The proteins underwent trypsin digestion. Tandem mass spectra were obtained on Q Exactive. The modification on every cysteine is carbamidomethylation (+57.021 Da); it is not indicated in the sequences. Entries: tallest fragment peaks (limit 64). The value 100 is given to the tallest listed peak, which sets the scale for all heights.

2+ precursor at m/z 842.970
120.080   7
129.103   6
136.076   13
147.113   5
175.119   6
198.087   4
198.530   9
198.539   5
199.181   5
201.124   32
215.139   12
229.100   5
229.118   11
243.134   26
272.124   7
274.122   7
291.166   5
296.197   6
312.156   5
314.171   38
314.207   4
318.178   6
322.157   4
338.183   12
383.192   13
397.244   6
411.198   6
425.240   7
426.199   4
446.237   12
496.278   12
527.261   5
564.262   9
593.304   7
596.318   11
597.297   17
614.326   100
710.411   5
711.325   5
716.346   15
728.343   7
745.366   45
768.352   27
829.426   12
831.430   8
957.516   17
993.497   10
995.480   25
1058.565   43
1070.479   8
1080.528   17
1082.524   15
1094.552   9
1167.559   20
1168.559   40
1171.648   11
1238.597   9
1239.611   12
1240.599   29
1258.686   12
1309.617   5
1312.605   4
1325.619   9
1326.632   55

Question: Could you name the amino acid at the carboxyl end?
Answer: Lysine, K.

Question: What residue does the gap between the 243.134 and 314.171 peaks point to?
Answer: Measured gap 71.037 versus residue mass 71.037: a match to alanine (A).

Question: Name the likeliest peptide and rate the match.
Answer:
#1 LEALSITIVMPAGANGK | confident

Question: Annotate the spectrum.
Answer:
  129.103 y1-H2O
  147.113 y1
  215.139 a2
  243.134 b2
  296.197 LSI-H2O internal
  314.171 b3
  314.207 LSI internal
  318.178 y3
  411.198 PAGAN internal
  446.237 y5
  496.278 b5-H2O
  597.297 y7-NH3
  614.326 y7
  710.411 b7-H2O
  728.343 y8-NH3
  745.366 y8
  957.516 y10
  1058.565 y11
  1171.648 y12
  1258.686 y13